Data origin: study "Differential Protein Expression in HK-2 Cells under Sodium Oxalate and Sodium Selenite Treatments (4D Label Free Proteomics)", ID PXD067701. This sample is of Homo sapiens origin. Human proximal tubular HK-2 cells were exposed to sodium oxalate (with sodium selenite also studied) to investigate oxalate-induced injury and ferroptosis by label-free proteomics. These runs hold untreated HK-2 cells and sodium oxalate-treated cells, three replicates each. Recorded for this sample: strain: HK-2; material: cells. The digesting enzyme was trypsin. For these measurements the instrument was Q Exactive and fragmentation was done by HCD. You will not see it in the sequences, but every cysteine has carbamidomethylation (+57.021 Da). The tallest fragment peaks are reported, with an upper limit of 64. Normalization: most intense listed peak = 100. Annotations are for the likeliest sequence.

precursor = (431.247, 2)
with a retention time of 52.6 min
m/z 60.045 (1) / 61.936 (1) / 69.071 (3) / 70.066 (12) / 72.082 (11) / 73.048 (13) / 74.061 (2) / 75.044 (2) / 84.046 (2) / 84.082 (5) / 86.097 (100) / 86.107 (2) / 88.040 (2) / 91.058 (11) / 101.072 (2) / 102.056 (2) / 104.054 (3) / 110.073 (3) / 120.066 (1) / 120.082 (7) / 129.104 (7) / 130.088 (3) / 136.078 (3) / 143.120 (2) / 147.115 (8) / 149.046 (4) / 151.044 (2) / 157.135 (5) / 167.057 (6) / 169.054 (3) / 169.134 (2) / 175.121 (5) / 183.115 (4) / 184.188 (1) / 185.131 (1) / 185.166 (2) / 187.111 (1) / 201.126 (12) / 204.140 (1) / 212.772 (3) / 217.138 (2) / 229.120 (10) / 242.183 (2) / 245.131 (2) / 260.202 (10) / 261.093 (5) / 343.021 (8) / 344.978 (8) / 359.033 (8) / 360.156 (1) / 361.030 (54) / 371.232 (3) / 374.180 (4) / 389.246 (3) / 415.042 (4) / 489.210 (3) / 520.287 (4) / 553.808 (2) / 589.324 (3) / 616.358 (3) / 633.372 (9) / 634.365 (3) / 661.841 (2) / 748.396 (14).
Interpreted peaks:
ion	m/z
imm E-H2O	84.046
imm K-NH3	84.082
imm L/I	86.097
imm D	88.040
imm E	102.056
imm M	104.054
y_1-H2O+	129.104
y_1-NH3+	130.088
y_1+	147.115
a_2+	201.126
b_2+	229.120
y_2+	260.202
internal ME	261.093
y_3-H2O+	371.232
internal LME	374.180
y_3+	389.246
internal DLME	489.210
y_4+	520.287
y_5+	633.372
y_6+	748.396
ID: IDLMELK (possible) / LDIMEIK (possible)
These differ only by I and L, which have the same mass.